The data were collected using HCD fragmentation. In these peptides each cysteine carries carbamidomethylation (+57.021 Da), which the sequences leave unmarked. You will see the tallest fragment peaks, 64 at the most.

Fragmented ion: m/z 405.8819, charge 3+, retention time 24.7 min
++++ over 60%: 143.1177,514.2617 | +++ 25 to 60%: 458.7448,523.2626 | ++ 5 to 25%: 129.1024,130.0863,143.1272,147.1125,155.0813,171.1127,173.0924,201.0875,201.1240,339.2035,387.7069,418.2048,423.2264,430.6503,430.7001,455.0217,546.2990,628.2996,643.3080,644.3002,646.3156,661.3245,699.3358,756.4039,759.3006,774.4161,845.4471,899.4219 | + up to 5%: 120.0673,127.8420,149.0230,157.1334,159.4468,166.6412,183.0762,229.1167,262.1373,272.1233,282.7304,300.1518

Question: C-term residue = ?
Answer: Lysine, symbol K.

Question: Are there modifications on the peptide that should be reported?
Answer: No.

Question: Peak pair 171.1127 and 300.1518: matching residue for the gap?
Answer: The match is glutamate (E): gap 129.0391, residue mass 129.0426.

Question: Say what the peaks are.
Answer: y1-H2O = 129.1024; y1-NH3 = 130.0863; a2 = 143.1177; y1 = 147.1125; b2 = 171.1127; int. EA-CO = 173.0924; int. EA-H2O = 183.0762; int. EA = 201.0875; int. VE-CO = 201.1240; int. VE = 229.1167; y2 = 262.1373; int. EAA = 272.1233; b3 = 300.1518; y6^2 = 387.7069; y7^2 = 423.2264; y8^2 = 458.7448; y9-H2O^2 = 514.2617; y9^2 = 523.2626; y4 = 546.2990; y5-H2O = 643.3080; y5-NH3 = 644.3002; y5 = 661.3245; y6-H2O = 756.4039; y6 = 774.4161; y7 = 845.4471

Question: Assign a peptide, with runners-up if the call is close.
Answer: {"AVEAALDRQDK": "very high"}

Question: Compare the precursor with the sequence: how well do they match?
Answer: That is an error of -1.4 ppm, since the calculated m/z is 405.8824.

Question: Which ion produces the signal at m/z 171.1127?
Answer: The identity of the m/z 171.1127 peak is b2: the first 2 residues (AV), charge 1+.

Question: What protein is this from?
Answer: Ceramide transfer protein (CERT1, Q9Y5P4), residues 325 to 335.